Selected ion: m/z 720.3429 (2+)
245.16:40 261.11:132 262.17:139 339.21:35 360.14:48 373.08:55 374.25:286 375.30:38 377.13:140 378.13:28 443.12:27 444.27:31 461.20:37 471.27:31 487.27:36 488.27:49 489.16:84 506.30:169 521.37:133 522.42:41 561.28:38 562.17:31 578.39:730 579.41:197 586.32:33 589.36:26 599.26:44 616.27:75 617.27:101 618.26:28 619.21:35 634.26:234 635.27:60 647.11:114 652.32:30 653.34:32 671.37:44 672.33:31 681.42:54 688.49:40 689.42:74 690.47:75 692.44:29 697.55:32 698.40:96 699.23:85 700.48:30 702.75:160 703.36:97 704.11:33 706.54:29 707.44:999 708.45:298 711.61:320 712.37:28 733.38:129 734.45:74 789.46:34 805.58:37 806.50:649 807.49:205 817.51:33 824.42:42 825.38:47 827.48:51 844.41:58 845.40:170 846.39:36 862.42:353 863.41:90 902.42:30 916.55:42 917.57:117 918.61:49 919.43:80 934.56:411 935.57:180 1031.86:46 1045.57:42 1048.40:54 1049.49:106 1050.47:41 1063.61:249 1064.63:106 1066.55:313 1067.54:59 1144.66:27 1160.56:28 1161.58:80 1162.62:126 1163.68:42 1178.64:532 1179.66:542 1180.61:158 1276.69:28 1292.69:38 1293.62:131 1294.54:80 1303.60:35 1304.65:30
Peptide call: FNDEQVEGFINK, 0.99
PTMs: none
Error: -1.1 ppm
Intensity explained: 86%
Cleavages seen: 11 of 11
Peak assignments: 261.11 y2, 374.25 y3, 521.37 y4, 578.39 y5, 707.44 y6, 806.50 y7, 934.56 y8, 1063.61 y9, 1178.64 y10, 1292.69 y11, 647.11 y11^2, 262.17 b2, 377.13 b3, 506.30 b4, 634.26 b5, 733.38 b6, 862.42 b7, 919.43 b8, 1066.55 b9, 1179.66 b10, 1293.62 b11, 689.42 y6-18, 690.47 y6-17, 789.46 y7-17, 916.55 y8-18, 917.57 y8-17, 1045.57 y9-18, 1160.56 y10-18, 245.16 b2-17, 360.14 b3-17, 488.27 b4-18, 489.16 b4-17, 616.27 b5-18, 617.27 b5-17, 844.41 b7-18, 845.40 b7-17, 902.42 b8-17, 1048.40 b9-18, 1049.49 b9-17, 1162.62 b10-17, 1276.69 b11-17, 1161.58 b10-18 or y10-17, 711.61 prec-18^2, 375.30 y3 iso1, 378.13 b3 iso1, 522.42 y4 iso1, 579.41 y5 iso1, 618.26 b5-17 iso1, 635.27 b5 iso1, 708.45 y6 iso1, 734.45 b6 iso1, 807.49 y7 iso1, 846.39 b7-17 iso1, 863.41 b7 iso1, 918.61 y8-17 iso1, 935.57 y8 iso1, 1050.47 b9-17 iso1, 1064.63 y9 iso1, 1067.54 b9 iso1, 1163.68 b10-17 iso1, 1180.61 b10 iso1, 1294.54 b11 iso1

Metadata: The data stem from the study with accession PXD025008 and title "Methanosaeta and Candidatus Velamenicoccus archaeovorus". Metaproteomics of a methanogenic limonene-degrading enrichment culture containing Methanosaeta and the Omnitrophica (OP3) epibiont Candidatus Velamenicoccus archaeovorus, to study its predatory metabolism. Two replicate cultures were split by differential centrifugation into three cell fractions (10kS cells, 100S aggregates, 100S cells), each separated by SDS-PAGE into 10 gel slices. Recorded for this sample: run type: fraction series; organism: Methanosaeta and Candidatus Velamenicoccus archaeovorus (enrichment culture); material: cells; medium: methanogenic medium with limonene as carbon source; fraction: gel slice 10. The peptides come from proteins digested with trypsin. These are CID spectra acquired on LTQ Orbitrap Velos. Fragments were measured at unit resolution, so match them within 0.5 m/z.